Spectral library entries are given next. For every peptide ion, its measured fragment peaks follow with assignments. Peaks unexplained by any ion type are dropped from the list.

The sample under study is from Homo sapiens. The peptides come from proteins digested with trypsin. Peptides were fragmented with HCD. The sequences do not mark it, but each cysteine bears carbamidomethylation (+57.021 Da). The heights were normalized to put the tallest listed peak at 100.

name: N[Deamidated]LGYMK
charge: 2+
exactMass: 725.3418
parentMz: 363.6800
ms2:
  129.104: 16.3  # y_1-H2O
  130.088: 10.6  # y_1-NH3
  136.077: 11.1  # Y immonium
  147.114: 22.3  # y_1
  193.099: 9.9  # GY-CO internal
  201.125: 100.0  # a_2
  221.094: 14.6  # GY internal
  229.120: 8.7  # b_2
  260.144: 5.2  # y_2-H2O
  278.156: 31.2  # y_2
  286.142: 1.2  # b_3
  306.166: 3.3  # y_5++
  352.136: 1.4  # GYM internal
  441.221: 8.0  # y_3
  498.243: 88.9  # y_4
  611.328: 12.2  # y_5
Confidence: 0.99